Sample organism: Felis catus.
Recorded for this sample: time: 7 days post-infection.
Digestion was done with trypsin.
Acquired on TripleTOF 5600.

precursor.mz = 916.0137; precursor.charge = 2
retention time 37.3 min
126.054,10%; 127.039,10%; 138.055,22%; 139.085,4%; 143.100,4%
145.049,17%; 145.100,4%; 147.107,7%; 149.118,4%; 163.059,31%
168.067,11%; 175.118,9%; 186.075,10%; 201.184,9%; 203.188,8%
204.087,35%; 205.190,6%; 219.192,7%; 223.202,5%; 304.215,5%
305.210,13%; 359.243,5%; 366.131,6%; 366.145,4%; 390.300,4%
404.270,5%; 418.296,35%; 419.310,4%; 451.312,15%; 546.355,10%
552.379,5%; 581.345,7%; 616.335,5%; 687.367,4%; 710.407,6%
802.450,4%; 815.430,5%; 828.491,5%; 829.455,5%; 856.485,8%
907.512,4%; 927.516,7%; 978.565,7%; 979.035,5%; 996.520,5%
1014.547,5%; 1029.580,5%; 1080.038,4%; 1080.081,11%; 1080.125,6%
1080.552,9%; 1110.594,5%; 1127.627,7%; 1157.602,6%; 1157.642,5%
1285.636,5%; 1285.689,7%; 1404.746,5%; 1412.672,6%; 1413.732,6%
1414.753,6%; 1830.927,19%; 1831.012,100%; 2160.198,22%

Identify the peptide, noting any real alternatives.
1. (itraq8)-LQQQLTQAQEALR | 0.99

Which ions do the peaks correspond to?
175.118 [y_1]; 305.210 [tag ion]; 359.243 [y_3]; 390.300 [a_1]; 418.296 [b_1]; 546.355 [b_2]; 616.335 [y_5]; 687.367 [y_6]; 815.430 [y_7]; 907.512 [parent-NH3^2]; 1029.580 [y_9]; 1127.627 [b_7-NH3]; 1157.642 [y_10]; 1285.689 [y_11]; 1413.732 [y_12]

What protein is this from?
Transducin beta like 2 (TBL2, A0ABI8A5C6), residues 427 to 439.